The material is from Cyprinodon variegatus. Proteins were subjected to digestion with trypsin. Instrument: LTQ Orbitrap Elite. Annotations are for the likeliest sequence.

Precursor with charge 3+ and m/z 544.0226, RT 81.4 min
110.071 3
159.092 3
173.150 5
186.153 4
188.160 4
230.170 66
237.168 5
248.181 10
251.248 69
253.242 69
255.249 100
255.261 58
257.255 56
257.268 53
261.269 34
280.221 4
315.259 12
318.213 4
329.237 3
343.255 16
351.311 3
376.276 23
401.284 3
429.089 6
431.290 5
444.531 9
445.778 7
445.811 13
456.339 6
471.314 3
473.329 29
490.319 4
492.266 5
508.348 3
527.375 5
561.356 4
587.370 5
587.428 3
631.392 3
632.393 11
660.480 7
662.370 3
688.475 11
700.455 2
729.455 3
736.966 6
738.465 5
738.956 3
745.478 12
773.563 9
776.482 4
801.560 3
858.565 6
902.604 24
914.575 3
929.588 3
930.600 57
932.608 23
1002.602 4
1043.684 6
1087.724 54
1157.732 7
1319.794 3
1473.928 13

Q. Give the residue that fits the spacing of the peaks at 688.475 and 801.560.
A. The observed gap, 113.085, agrees with the residue mass of leucine or isoleucine (L/I), 113.084.

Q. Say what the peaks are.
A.
y1 376.276
y2 473.329
y2++ 237.168
y3 587.370
y4 700.455
b1 587.428
b2 688.475
b3 801.560
b3++ 401.284
b4 930.600
b5 1043.684
b6 1157.732
a2 660.480
a3 773.563
a4 902.604
cleaved tag 230.170

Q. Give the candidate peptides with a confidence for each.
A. [TMT6plex]-K[TMT6plex]TLEINPK[TMT6plex]
Reliability: 99%

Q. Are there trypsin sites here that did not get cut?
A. Yes, 1: after K1.

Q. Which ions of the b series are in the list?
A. b1, b2, b3, b4, b5 and b6.

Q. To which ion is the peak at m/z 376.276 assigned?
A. The peak at m/z 376.276 is assigned to y1, which represents the last residue (K), charge 1+.

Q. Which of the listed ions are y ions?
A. y1, y2, y3 and y4.